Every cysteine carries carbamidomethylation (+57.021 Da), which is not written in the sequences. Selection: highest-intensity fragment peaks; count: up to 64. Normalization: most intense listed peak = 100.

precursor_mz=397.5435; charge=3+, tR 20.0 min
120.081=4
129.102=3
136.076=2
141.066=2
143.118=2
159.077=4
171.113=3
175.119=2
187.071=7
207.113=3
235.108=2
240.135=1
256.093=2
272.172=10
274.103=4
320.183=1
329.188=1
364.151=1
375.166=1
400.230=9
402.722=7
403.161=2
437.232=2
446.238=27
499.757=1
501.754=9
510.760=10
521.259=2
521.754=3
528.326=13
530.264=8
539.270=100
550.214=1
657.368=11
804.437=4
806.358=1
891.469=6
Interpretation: LGESFEKQPR
Estimated confidence: 0.99
PTMs: none | Formula: C52H83N15O17 | Calculated monoisotopic mass: 1189.6091 Da | Share of listed intensity explained: 93% | Bond coverage: 9 of 9 | Neutral mass: 1189.609 Da
Fragment matches: Imm-F at 120.081, a2 at 143.118, internal GE-CO at 159.077, b2 at 171.113, y1 at 175.119, internal GE at 187.071, internal SF-CO at 207.113, internal SF at 235.108, internal GES-H2O at 256.093, y2 at 272.172, internal GES at 274.103, y5-H2O²⁺ at 320.183, y5²⁺ at 329.188, internal ESF at 364.151, y3 at 400.230, y6²⁺ at 402.722, y7-H2O²⁺ at 437.232, y7²⁺ at 446.238, y8-H2O²⁺ at 501.754, y8²⁺ at 510.760, y4 at 528.326, y9-H2O²⁺ at 530.264, y9²⁺ at 539.270, y5 at 657.368, y6 at 804.437, y7 at 891.469

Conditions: Recorded for this sample: run type: standard. Method used for fragmentation: HCD. Sample: chemically synthesised peptides.